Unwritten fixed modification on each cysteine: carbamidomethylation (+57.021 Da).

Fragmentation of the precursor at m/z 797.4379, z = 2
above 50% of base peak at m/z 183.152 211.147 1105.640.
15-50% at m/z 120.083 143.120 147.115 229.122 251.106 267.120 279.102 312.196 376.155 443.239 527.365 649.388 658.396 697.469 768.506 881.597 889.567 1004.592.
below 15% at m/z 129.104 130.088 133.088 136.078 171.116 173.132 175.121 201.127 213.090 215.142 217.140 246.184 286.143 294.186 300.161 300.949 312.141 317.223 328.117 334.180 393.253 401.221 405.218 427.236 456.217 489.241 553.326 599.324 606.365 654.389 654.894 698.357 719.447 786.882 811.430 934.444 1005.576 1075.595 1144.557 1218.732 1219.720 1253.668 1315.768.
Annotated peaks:
* 147.115 = y1
* 246.184 = y2
* 393.253 = y3
* 606.365 = y5
* 719.447 = y6
* 889.567 = y8
* 1004.592 = y9
* 1105.640 = y10
* 553.326 = y10^2+
* 1218.732 = y11
* 1315.768 = y12
* 658.396 = y12^2+
* 279.102 = b2
* 376.155 = b3
* 489.241 = b4
* 129.104 = y1-H2O
* 130.088 = y1-NH3
* 649.388 = y12-H2O^2+
* 251.106 = a2
* 143.120 = internal GL-CO
* 171.116 = internal GL
* 183.152 = internal PI-CO
* 211.147 = internal PI
* 215.142 = internal IT
* 286.143 = internal N[Deamidated]GL
* 294.186 = internal PIT-H2O
* 312.196 = internal PIT
* 120.083 = immonium F
* 136.078 = immonium Y
Candidates, best first:
1) DYPITN[Deamidated]GLINVFVK (99%)
Precursor error: +10.2 ppm; Share of listed intensity explained: 64%; Protein match: Uncharacterized protein (CNY62_02905, A0A291BW23); Taxon: Brochothrix thermosphacta; Stretches of unproven order: D1-Y2, G7-L8, N10-V11

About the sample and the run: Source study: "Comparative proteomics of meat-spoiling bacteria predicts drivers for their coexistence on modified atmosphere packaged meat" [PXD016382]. Conditions of this sample: material: bacterial cells; medium: meat simulation medium; time: exponential growth phase. Proteins were subjected to digestion with trypsin. The peptide ions were fragmented by HCD; the mass spectrometer was Q Exactive HF-X.